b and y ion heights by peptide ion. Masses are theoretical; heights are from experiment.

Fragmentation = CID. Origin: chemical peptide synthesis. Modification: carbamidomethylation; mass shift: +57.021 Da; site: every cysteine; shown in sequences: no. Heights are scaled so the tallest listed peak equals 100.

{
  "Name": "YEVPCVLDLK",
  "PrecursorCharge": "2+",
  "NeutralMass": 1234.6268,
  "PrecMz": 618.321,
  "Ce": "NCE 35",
  "ms2": [[260.197, 4, "y2"], [293.113, 46, "b2"], [294.192, 6, "y5++"], [374.207, 2, "y6++"], [375.224, 4, "y3"], [392.182, 28, "b3"], [422.733, 4, "y7++"], [472.268, 14, "y8++"], [488.308, 6, "y4"], [489.234, 3, "b4"], [587.376, 55, "y5"], [649.265, 1, "b5"], [747.407, 3, "y6"], [748.333, 4, "b6"], [844.460, 100, "y7"], [861.417, 4, "b7"], [943.528, 28, "y8"], [976.444, 6, "b8"], [1072.571, 1, "y9"], [1089.529, 8, "b9"]]
}

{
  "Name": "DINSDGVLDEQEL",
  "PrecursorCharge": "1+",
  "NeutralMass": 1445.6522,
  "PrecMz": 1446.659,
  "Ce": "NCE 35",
  "ms2": [[430.193, 1, "b4"], [518.246, 1, "y4"], [545.220, 1, "b5"], [602.242, 1, "b6"], [633.273, 2, "y5"], [701.310, 17, "b7"], [746.357, 21, "y6"], [814.394, 22, "b8"], [845.425, 3, "y7"], [902.447, 21, "y8"], [929.421, 13, "b9"], [1017.474, 7, "y9"], [1058.464, 30, "b10"], [1104.505, 15, "y10"], [1186.522, 41, "b11"], [1218.548, 32, "y11"], [1315.565, 100, "b12"], [1331.633, 2, "y12"]]
}

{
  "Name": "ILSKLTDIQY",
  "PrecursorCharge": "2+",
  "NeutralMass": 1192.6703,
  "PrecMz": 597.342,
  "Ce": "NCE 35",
  "ms2": [[182.081, 13, "y1"], [278.197, 1, "b5++"], [310.140, 31, "y2"], [314.207, 4, "b3"], [328.721, 1, "b6++"], [423.224, 11, "y3"], [440.742, 1, "y7++"], [442.302, 16, "b4"], [484.258, 15, "y8++"], [538.251, 22, "y4"], [540.800, 3, "y9++"], [555.386, 17, "b5"], [639.298, 14, "y5"], [656.434, 68, "b6"], [752.383, 7, "y6"], [771.461, 39, "b7"], [880.477, 4, "y7"], [884.545, 100, "b8"], [967.509, 81, "y8"], [1012.604, 75, "b9"], [1080.594, 4, "y9"]]
}

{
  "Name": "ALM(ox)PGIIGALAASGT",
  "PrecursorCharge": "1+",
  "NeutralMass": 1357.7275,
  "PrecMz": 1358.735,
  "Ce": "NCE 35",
  "ms2": [[406.193, 1, "y5"], [429.217, 1, "b4"], [486.238, 1, "b5"], [519.277, 1, "y6"], [590.314, 1, "y7"], [599.322, 5, "b6"], [647.336, 3, "y8"], [712.406, 17, "b7"], [760.420, 9, "y9"], [769.428, 8, "b8"], [840.465, 26, "b9"], [873.504, 1, "y10"], [930.525, 1, "y11"], [953.549, 44, "b10"], [1024.586, 63, "b11"], [1027.578, 66, "y12"], [1095.623, 100, "b12"], [1174.614, 10, "y13"], [1182.655, 83, "b13"], [1239.677, 37, "b14"], [1287.698, 1, "y14"]]
}

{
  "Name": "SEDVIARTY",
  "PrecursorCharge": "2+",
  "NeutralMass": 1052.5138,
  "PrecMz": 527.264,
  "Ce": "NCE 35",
  "ms2": [[182.081, 13, "y1"], [217.082, 20, "b2"], [283.129, 32, "y2"], [312.179, 1, "y5++"], [332.109, 29, "b3"], [361.713, 1, "y6++"], [386.203, 2, "b7++"], [419.227, 2, "y7++"], [431.177, 62, "b4"], [436.727, 22, "b8++"], [439.230, 30, "y3"], [483.748, 1, "y8++"], [510.267, 83, "y4"], [544.261, 30, "b5"], [615.298, 17, "b6"], [623.351, 100, "y5"], [722.420, 14, "y6"], [771.400, 46, "b7"], [837.446, 44, "y7"], [872.447, 30, "b8"], [966.489, 1, "y8"]]
}

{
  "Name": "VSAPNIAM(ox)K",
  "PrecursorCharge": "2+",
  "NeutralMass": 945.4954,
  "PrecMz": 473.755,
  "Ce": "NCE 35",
  "ms2": [[147.113, 3, "y1"], [187.108, 13, "b2"], [239.638, 1, "y4++"], [258.145, 5, "b3"], [294.148, 3, "y2"], [296.660, 1, "y5++"], [345.186, 38, "y6++"], [355.198, 1, "b4"], [365.185, 10, "y3"], [380.705, 95, "y7++"], [424.221, 9, "y8++"], [478.269, 1, "y4"], [582.325, 4, "b6"], [592.312, 4, "y5"], [653.362, 1, "b7"], [689.365, 100, "y6"], [760.402, 48, "y7"], [800.397, 5, "b8"], [847.434, 16, "y8"]]
}

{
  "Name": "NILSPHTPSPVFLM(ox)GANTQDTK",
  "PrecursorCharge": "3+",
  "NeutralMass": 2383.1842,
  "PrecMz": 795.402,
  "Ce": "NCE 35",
  "ms2": [[228.134, 1, "b2"], [246.127, 1, "y4++"], [248.160, 3, "y2"], [341.218, 5, "b3"], [363.187, 8, "y3"], [382.208, 3, "b7++"], [389.190, 2, "y7++"], [417.701, 1, "y8++"], [428.250, 3, "b4"], [474.251, 3, "b9++"], [491.219, 11, "y9++"], [491.246, 11, "y4"], [525.303, 3, "b5"], [547.761, 13, "y10++"], [572.311, 6, "b11++"], [592.294, 15, "y5"], [621.295, 19, "y11++"], [645.846, 15, "b12++"], [662.362, 10, "b6"], [670.829, 6, "y12++"], [702.388, 34, "b13++"], [706.337, 22, "y6"], [719.356, 30, "y13++"], [762.872, 46, "y14++"], [763.410, 68, "b7"], [775.905, 44, "b14++"], [777.374, 100, "y7"], [804.416, 2, "b15++"], [811.398, 5, "y15++"], [834.395, 31, "y8"], [839.935, 29, "b16++"], [860.462, 10, "b8"], [896.956, 12, "b17++"], [930.451, 4, "y17++"], [947.480, 18, "b18++"], [947.495, 18, "b9"], [978.978, 10, "y18++"], [981.431, 28, "y9"], [1011.509, 14, "b19++"], [1022.494, 18, "y19++"], [1044.547, 5, "b10"], [1069.023, 26, "b20++"], [1079.036, 66, "y20++"], [1094.515, 11, "y10"], [1119.547, 20, "b21++"], [1135.578, 3, "y21++"], [1143.616, 11, "b11"], [1241.583, 6, "y11"], [1290.684, 7, "b12"], [1403.768, 2, "b13"], [1437.704, 1, "y13"], [1621.789, 1, "y15"], [1722.837, 1, "y16"]]
}

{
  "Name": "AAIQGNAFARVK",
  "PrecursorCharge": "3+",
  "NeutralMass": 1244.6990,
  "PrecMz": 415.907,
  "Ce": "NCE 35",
  "ms2": [[143.081, 10, "b2"], [147.113, 1, "y1"], [237.163, 1, "y4++"], [246.181, 1, "y2"], [256.166, 9, "b3"], [310.698, 1, "y5++"], [346.216, 1, "y6++"], [384.224, 5, "b4"], [402.282, 1, "y3"], [403.238, 2, "y7++"], [431.748, 30, "y8++"], [441.246, 1, "b5"], [473.319, 1, "y4"], [495.778, 93, "y9++"], [500.770, 1, "b10++"], [550.304, 1, "b11++"], [552.320, 100, "y10++"], [555.289, 1, "b6"], [587.838, 9, "y11++"], [620.388, 1, "y5"], [626.326, 1, "b7"], [773.394, 1, "b8"], [805.468, 1, "y7"], [844.431, 1, "b9"], [862.489, 1, "y8"]]
}

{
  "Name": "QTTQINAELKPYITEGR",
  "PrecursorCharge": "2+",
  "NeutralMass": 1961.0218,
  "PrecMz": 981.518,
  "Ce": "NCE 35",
  "ms2": [[331.161, 1, "b3"], [361.183, 1, "y3"], [459.220, 1, "b4"], [462.231, 6, "y4"], [482.267, 1, "y8++"], [564.306, 1, "b10++"], [572.304, 1, "b5"], [575.315, 3, "y5"], [603.330, 1, "y10++"], [638.848, 1, "y11++"], [686.347, 1, "b6"], [694.364, 1, "b12++"], [695.870, 3, "y12++"], [738.378, 2, "y6"], [752.412, 5, "y13++"], [757.384, 1, "b7"], [801.430, 1, "b14++"], [816.441, 5, "y14++"], [835.431, 100, "y7"], [866.965, 13, "y15++"], [886.427, 4, "b8"], [894.462, 1, "b16++"], [917.489, 5, "y16++"], [963.526, 43, "y8"], [999.511, 4, "b9"], [1076.610, 25, "y9"], [1127.605, 3, "b10"], [1205.652, 16, "y10"], [1224.658, 1, "b11"], [1276.690, 11, "y11"], [1387.722, 1, "b12"], [1390.733, 24, "y12"], [1500.806, 3, "b13"], [1503.817, 6, "y13"], [1601.853, 1, "b14"], [1631.875, 1, "y14"], [1730.896, 3, "b15"], [1732.923, 1, "y15"], [1787.917, 1, "b16"]]
}

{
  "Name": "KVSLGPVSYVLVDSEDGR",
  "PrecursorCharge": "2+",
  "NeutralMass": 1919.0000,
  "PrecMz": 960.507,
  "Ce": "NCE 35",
  "ms2": [[315.203, 2, "b3"], [347.167, 9, "y3"], [428.287, 9, "b4"], [466.266, 1, "b9++"], [476.210, 5, "y4"], [485.308, 13, "b5"], [495.249, 1, "y9++"], [563.242, 92, "y5"], [572.342, 3, "b11++"], [582.361, 3, "b6"], [620.296, 1, "y11++"], [678.269, 60, "y6"], [679.390, 13, "b13++"], [681.429, 16, "b7"], [718.357, 6, "y13++"], [746.868, 5, "y14++"], [768.461, 16, "b8"], [777.337, 46, "y7"], [787.427, 5, "b15++"], [803.410, 6, "y15++"], [844.941, 1, "b16++"], [846.926, 10, "y16++"], [873.451, 7, "b17++"], [890.421, 66, "y8"], [896.460, 41, "y17++"], [931.525, 15, "b9"], [989.490, 48, "y9"], [1030.593, 23, "b10"], [1143.677, 17, "b11"], [1152.553, 46, "y10"], [1239.585, 67, "y11"], [1242.746, 31, "b12"], [1338.654, 7, "y12"], [1357.773, 62, "b13"], [1435.706, 100, "y13"], [1444.805, 2, "b14"], [1492.728, 86, "y14"], [1573.847, 5, "b15"], [1605.812, 21, "y15"], [1688.874, 37, "b16"], [1692.844, 32, "y16"], [1745.896, 4, "b17"], [1791.912, 8, "y17"]]
}

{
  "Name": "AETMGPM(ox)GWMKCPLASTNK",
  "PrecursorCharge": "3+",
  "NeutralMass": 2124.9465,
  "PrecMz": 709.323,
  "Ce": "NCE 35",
  "ms2": [[201.087, 2, "b2"], [261.156, 3, "y2"], [302.135, 8, "b3"], [317.182, 4, "y6++"], [362.203, 5, "y3"], [365.708, 5, "y7++"], [433.175, 8, "b4"], [445.724, 6, "y8++"], [449.235, 6, "y4"], [490.197, 11, "b5"], [509.771, 7, "y9++"], [520.273, 8, "y5"], [575.291, 7, "y10++"], [587.249, 11, "b6"], [618.764, 9, "b11++"], [633.357, 15, "y6"], [668.331, 8, "y11++"], [730.409, 24, "y7"], [734.285, 3, "b7"], [791.306, 6, "b8"], [803.848, 11, "b14++"], [839.366, 5, "b15++"], [847.397, 97, "y15++"], [890.440, 13, "y8"], [912.917, 43, "y16++"], [933.406, 10, "b17++"], [963.441, 100, "y17++"], [977.386, 5, "b9"], [990.428, 6, "b18++"], [1018.535, 6, "y9"], [1027.962, 2, "y18++"], [1108.426, 4, "b10"], [1149.575, 1, "y10"], [1236.521, 1, "b11"], [1392.676, 1, "y12"], [1396.552, 1, "b12"], [1636.764, 1, "y14"]]
}

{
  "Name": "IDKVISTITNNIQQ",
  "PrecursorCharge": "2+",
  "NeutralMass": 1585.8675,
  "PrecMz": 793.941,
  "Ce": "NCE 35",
  "ms2": [[229.118, 1, "b2"], [275.135, 14, "y2"], [357.213, 8, "b3"], [379.226, 1, "b7++"], [388.219, 5, "y3"], [435.768, 1, "b8++"], [456.282, 26, "b4"], [486.292, 1, "b9++"], [502.262, 10, "y4"], [543.314, 2, "b10++"], [569.366, 88, "b5"], [600.335, 3, "b11++"], [616.305, 13, "y5"], [656.398, 30, "b6"], [656.877, 30, "b12++"], [679.886, 4, "y12++"], [717.353, 99, "y6"], [720.906, 18, "b13++"], [737.399, 1, "y13++"], [757.445, 29, "b7"], [830.437, 29, "y7"], [870.529, 99, "b8"], [931.484, 24, "y8"], [971.577, 24, "b9"], [1018.516, 100, "y9"], [1085.620, 20, "b10"], [1131.600, 25, "y10"], [1199.663, 14, "b11"], [1230.669, 8, "y11"], [1312.747, 59, "b12"], [1358.764, 1, "y12"], [1440.806, 31, "b13"], [1473.791, 1, "y13"]]
}